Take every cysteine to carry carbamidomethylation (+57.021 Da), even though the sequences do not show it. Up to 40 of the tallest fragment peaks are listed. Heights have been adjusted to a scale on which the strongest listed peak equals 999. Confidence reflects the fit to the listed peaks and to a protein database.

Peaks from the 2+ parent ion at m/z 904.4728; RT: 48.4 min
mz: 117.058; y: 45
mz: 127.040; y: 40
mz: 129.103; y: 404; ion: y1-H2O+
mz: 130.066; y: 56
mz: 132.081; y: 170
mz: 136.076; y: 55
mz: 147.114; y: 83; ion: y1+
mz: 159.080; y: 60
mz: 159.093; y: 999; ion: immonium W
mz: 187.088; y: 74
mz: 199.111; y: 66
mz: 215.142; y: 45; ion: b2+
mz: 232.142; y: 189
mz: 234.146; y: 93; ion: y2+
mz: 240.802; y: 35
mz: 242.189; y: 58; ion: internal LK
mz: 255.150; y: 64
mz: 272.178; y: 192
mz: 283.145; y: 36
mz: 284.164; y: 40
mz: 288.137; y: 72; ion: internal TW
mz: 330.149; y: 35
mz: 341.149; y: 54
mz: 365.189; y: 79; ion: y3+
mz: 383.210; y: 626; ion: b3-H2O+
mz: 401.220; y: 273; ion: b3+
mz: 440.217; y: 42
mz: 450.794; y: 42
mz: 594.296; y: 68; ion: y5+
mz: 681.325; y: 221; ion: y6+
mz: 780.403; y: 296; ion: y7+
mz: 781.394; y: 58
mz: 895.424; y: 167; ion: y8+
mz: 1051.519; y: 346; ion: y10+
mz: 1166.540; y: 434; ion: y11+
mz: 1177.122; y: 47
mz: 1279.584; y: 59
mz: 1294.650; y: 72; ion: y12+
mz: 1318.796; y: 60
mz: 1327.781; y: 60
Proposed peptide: ITWLKN[Deamidated]GVDVSTQMSK
P(correct): 0.99
PTMs: deamidation on N6 | Elemental formula: C79H130N20O26S | Monoisotopic mass: 1806.9186 Da | Mass error: +6.9 ppm | Explained intensity: 73% | Protein: Follistatin-related protein 4 (FSTL4, Q6MZW2) | Neutral mass: 1806.931 Da | Order taken from the database: I1-T2, G7-V8, T12-Q13

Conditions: The analysed material came from Homo sapiens. Digestion: trypsin. Precursor fragmentation: HCD.